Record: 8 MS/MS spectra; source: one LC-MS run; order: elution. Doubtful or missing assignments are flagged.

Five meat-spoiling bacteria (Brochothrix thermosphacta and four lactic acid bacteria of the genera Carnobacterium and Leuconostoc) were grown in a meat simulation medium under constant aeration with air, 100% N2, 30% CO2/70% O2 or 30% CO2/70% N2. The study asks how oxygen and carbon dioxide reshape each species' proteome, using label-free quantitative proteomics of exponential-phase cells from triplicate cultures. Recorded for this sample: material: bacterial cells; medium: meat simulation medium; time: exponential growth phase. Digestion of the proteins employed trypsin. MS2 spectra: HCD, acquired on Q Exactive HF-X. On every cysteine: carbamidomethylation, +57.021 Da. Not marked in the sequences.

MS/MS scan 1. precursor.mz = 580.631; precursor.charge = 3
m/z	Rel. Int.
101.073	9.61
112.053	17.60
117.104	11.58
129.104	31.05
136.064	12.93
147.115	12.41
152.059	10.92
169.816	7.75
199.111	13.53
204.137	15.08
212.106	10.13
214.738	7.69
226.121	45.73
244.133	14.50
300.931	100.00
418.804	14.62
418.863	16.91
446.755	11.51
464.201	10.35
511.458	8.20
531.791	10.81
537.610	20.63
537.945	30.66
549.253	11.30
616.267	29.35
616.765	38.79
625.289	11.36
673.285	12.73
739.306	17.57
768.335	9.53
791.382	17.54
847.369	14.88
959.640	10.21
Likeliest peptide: no peptide assigned

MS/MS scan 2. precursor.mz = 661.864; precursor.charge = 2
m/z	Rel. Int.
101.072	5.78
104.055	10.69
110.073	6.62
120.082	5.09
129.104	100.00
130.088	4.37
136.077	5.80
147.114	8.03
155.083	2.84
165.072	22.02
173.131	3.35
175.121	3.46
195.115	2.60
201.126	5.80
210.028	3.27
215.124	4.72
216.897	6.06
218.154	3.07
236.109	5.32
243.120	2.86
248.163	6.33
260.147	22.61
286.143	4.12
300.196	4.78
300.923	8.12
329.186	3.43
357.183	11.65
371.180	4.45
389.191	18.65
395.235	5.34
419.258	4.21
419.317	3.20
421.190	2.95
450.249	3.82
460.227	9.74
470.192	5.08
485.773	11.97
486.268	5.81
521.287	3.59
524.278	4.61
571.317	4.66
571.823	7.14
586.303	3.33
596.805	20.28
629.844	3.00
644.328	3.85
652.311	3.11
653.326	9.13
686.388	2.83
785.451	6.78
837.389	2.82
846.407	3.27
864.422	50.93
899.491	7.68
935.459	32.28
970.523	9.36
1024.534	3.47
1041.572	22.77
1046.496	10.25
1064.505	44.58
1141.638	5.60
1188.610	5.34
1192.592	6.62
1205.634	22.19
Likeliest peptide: not identified

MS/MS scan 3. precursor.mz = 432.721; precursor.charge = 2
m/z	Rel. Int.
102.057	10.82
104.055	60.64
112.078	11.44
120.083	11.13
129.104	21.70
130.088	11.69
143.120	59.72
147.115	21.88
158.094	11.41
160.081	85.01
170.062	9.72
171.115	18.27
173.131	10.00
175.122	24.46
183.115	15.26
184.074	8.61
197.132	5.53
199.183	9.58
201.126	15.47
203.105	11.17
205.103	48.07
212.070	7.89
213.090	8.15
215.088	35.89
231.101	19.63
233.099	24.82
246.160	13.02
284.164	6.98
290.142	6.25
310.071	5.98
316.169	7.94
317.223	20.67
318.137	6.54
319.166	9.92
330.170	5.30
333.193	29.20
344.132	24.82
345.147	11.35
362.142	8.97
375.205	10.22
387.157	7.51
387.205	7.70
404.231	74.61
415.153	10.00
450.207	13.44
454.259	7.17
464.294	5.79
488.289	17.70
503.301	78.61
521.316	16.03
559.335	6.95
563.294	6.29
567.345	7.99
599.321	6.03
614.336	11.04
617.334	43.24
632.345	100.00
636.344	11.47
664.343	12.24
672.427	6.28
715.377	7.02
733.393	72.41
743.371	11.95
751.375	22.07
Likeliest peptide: NNDGFGLK
Confidence: high
Modifications: none
Share of listed intensity explained: 10%
Explained peaks: 147.115 = y1 +K; 317.223 = y3 +GL; 464.294 = y4 +F; 521.316 = y5 +G; 636.344 = y6 +D; 129.104 = y1-H2O; 130.088 = y1-NH3; 212.070 = b2-NH3; 120.083 = imm. F

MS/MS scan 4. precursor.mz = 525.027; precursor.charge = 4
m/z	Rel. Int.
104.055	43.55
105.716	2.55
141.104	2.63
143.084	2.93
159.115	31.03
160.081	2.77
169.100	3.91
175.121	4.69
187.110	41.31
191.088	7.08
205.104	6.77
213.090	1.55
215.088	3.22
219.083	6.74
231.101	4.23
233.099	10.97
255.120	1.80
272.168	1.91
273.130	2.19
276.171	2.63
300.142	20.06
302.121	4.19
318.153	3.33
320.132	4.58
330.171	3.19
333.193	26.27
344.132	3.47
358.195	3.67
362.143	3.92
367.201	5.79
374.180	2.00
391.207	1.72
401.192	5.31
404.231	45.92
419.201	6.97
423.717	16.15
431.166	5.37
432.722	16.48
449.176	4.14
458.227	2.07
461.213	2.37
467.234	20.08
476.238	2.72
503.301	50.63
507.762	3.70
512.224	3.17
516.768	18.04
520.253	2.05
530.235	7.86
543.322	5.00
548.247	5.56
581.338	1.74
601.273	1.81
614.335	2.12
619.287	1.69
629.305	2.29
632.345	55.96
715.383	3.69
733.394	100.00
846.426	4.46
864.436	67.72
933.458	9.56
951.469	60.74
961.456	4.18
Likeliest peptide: unassigned

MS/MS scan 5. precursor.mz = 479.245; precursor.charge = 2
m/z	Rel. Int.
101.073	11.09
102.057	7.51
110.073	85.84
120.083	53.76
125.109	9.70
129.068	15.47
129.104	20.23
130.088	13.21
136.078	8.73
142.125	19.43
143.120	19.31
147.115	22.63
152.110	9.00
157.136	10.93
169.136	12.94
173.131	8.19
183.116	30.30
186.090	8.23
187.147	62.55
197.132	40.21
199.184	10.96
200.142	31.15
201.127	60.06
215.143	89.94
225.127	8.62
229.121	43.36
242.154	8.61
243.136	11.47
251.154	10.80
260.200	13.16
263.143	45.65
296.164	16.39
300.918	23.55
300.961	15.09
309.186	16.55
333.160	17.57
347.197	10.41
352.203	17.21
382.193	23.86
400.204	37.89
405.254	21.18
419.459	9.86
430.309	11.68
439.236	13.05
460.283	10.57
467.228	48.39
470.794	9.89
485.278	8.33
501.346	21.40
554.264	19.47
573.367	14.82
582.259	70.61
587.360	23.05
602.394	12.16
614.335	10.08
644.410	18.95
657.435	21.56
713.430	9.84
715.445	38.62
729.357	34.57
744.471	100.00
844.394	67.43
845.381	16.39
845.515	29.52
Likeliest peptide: LDDIYYR
Confidence: very low
Explained peaks: 614.335 = y4; 729.357 = y5 +D; 844.394 = y6 +D; 229.121 = b2 +LD; 201.127 = a2; 136.078 = imm. Y

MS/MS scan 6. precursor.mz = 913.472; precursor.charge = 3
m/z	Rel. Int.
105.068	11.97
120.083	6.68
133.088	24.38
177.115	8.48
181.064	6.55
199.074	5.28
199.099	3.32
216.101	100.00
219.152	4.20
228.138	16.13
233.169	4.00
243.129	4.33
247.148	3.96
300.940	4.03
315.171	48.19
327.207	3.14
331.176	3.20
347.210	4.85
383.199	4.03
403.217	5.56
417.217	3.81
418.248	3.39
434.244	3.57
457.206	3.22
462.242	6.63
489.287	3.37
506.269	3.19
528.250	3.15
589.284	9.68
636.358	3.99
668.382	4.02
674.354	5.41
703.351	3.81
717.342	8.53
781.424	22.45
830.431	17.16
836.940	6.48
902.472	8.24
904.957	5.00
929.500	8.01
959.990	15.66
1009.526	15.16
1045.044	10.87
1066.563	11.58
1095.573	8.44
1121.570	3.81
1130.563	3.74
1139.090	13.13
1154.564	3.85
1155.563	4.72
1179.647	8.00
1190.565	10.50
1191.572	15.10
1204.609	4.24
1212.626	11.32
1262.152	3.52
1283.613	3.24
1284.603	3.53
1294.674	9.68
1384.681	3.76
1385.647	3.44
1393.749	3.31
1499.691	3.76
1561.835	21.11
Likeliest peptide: no confident match

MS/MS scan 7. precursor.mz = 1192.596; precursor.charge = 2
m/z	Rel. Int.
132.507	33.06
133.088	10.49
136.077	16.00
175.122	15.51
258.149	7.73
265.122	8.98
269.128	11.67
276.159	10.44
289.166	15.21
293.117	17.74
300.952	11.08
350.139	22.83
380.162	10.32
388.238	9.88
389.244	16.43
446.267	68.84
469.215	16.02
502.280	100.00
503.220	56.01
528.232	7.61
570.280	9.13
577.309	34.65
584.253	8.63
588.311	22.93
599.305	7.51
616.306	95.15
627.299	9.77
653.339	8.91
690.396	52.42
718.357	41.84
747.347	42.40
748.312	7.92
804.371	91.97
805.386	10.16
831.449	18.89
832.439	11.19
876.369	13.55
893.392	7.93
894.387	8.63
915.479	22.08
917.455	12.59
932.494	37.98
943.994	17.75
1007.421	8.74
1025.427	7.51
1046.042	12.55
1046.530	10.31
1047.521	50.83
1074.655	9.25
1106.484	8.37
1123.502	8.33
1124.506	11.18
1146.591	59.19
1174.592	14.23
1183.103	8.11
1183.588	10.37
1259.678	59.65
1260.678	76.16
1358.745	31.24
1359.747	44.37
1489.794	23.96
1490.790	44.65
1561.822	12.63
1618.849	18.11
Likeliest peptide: no peptide assigned

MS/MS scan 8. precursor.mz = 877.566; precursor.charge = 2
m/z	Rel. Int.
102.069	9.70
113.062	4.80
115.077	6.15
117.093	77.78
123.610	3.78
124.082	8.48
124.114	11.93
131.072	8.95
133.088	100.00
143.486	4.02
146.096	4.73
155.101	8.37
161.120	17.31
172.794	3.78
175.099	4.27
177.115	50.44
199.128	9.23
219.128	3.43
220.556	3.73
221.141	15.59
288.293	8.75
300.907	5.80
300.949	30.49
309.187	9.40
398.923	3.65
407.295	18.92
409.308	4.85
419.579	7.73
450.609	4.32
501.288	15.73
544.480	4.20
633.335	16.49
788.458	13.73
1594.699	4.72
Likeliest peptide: unidentified